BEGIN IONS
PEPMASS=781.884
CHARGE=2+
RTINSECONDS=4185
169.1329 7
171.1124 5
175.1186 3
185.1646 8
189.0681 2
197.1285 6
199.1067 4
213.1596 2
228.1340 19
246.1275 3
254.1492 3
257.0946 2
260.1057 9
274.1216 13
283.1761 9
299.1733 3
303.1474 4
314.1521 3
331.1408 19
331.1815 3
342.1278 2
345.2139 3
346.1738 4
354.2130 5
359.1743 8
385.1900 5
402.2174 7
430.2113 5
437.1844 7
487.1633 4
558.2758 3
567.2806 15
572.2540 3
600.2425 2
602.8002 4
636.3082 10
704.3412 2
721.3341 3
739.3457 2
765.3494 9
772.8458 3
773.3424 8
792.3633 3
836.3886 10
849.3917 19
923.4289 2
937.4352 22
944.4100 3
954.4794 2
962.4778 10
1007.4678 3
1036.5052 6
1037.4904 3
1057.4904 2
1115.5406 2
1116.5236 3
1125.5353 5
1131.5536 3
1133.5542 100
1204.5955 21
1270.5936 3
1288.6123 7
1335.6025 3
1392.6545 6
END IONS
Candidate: VAGMAPVTAEGFQER
How sure: confident
PTMs: none
Chemical formula: C67H107N19O22S
Cleavages seen: 11 of 14
Neutral mass: 1561.753 Da
Order taken from the database: V1-A2, G11-F12, Q13-E14
Annotation:
  169.13 int PV-CO
  171.11 b2
  175.12 y1
  189.07 int GM
  197.13 int PV
  228.13 b3
  260.11 int AGM
  331.14 int AGMA
  331.18 a4
  359.17 b4
  402.22 a5
  430.21 b5
  558.28 y10-H2O^2
  567.28 y10^2
  602.80 y11^2
  636.31 y5
  765.35 y6
  836.39 y7
  937.44 y8
  1036.51 y9
  1115.54 y10-H2O
  1116.52 y10-NH3
  1131.55 b12
  1133.55 y10
  1204.60 y11
  1392.65 y13
Apparently also in the isolation window: LC[Carbamidomethyl]YYIGATDDAATK (2+, m/z 781.36): b2 274.12, b3 437.18, y7 721.33, y9 849.39, y10 962.48, y11 1125.54

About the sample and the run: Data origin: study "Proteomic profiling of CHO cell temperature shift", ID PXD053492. This one is from Cricetulus griseus. Sample conditions: strain: CHO-K1 (monoclonal antibody producing); material: cells; medium: SFM-II; treatment: 37 °C (no shift). For digestion, trypsin was used. Mass spectrometer: Orbitrap Eclipse. Fragmentation method: HCD.